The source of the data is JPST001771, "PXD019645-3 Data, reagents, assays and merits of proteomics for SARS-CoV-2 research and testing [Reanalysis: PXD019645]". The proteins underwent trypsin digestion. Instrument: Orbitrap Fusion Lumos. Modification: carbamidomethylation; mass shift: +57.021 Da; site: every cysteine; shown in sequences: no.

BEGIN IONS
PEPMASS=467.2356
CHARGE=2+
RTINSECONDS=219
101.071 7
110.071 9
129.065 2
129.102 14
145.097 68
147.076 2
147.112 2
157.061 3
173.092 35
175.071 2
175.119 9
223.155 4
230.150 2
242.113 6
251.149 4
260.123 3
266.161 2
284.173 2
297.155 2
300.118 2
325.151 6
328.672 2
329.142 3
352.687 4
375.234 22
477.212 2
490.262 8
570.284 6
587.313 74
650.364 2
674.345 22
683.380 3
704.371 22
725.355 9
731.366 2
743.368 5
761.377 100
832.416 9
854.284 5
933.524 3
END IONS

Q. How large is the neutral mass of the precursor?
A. 932.457 Da; that is (m/z − 1.00728) times 2.

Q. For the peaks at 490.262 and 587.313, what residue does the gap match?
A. With a residue mass of 97.053, proline (P) matches the gap of 97.051.

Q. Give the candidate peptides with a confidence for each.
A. TASSPDSLR (prob. 0.99)

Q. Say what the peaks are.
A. 145.097 (a(2)); 147.076 (SS-CO internal); 157.061 (SS-H2O internal); 173.092 (b(2)); 175.071 (SS internal); 175.119 (y(1)); 242.113 (b(3)-H2O); 260.123 (b(3)); 300.118 (SPD internal); 328.672 (y(6)-H2O(2+)); 329.142 (b(4)-H2O); 375.234 (y(3)); 490.262 (y(4)); 570.284 (y(5)-NH3); 587.313 (y(5)); 674.345 (y(6)); 743.368 (y(7)-H2O); 761.377 (y(7)); 832.416 (y(8))

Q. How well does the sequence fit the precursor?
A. Taking 467.2354 as the calculated m/z, the error equals +0.3 ppm.

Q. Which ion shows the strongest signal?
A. m/z 761.377 is due to y(7), that is, the last 7 residues (SSPDSLR), charge 1+.

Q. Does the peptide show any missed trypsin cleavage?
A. Count: 0.

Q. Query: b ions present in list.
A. b2 and b3.